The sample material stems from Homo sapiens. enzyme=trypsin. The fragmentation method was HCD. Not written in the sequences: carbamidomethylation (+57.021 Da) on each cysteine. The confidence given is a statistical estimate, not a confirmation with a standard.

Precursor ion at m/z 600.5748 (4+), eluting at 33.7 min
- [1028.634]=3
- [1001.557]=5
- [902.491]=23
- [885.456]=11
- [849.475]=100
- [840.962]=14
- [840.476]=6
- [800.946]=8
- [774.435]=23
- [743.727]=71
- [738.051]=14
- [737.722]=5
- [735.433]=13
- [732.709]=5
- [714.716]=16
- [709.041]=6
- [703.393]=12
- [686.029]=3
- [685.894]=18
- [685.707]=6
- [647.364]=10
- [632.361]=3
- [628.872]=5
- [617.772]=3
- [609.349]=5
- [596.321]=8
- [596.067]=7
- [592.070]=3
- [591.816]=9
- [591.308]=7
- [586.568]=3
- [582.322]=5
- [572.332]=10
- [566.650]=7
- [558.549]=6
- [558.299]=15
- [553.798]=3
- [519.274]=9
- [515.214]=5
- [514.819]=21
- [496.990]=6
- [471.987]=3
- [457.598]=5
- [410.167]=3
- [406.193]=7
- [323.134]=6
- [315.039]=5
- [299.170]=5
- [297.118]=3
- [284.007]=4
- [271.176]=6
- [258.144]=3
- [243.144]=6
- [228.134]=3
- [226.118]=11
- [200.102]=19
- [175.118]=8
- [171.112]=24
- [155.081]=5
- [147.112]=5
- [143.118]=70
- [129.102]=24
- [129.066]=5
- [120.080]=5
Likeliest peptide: GLSSDNKPMVNLDKLKERAQR
Confidence in the match: very high, 99%
Modifications: none
Formula: C100H175N33O33S
Measured neutral mass: 2398.270 Da
Stretches of unproven order: G1-L2, K14-Q20
Peak identities: 143.118 -> a2+ | 171.112 -> b2+ | 175.118 -> y1+ | 200.102 -> internal AQ | 228.134 -> internal NL | 243.144 -> internal NK | 258.144 -> b3+ | 457.598 -> y11+++ | 514.819 -> y8++ | 566.650 -> y14+++ | 572.332 -> y9++ | 596.067 -> precursor-H2O++++ | 596.321 -> precursor-NH3++++ | 609.349 -> y15+++ | 628.872 -> y10++ | 647.364 -> y16+++ | 685.707 -> y17+++ | 685.894 -> y11++ | 714.716 -> y18+++ | 735.433 -> y12++ | 743.727 -> y19+++ | 800.946 -> y13++ | 840.476 -> y14-H2O++ | 840.962 -> y14-NH3++ | 849.475 -> y14++ | 1028.634 -> y8+